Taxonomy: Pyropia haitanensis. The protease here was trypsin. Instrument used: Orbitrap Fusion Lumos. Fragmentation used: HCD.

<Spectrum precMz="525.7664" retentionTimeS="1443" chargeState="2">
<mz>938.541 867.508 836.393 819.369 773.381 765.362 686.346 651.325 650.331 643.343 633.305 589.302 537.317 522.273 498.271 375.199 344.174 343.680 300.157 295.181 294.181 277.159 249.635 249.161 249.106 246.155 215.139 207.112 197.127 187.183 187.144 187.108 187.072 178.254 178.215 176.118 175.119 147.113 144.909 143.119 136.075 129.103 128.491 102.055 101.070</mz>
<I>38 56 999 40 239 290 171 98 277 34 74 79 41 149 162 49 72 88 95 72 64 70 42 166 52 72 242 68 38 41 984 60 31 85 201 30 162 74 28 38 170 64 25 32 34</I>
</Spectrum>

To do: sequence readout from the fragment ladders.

Charge 2+ and m/z 525.7664 put the neutral mass of the precursor at 1049.518 Da.

y ladder from the C-terminus, baseline water + proton = 19.018:
y1 175.119: +156.101 = R
y2 246.155: +71.036 = A
y3 375.199: +129.044 = E
y4 522.273: +147.074 = F
y5 650.331: +128.058 = Q
y6 765.362: +115.031 = D
y7 836.393: +71.031 = A
From the final y ion to the whole peptide (MH+): 214.13 = a gap (could be L/I + T, in either order)

These singly charged ions give only part of the sequence: [214.13]ADQFEAR.

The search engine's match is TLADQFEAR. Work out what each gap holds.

214.13 Da is TL, whose residues add up to 214.132.
Calculated mass 1049.514 Da; observed 1049.518 Da.

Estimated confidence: very high, 99%
Annotated peaks:
y7 836.393
a2 187.144
y6 765.362
y5 650.331
b2 215.139
y1 175.119
y4 522.273
int LAD 300.157
y5-17 633.305
y2 246.155
y3 375.199
y7-17 819.369
b2-18 197.127
Q immonium 101.070
E immonium 102.055
int AD 187.072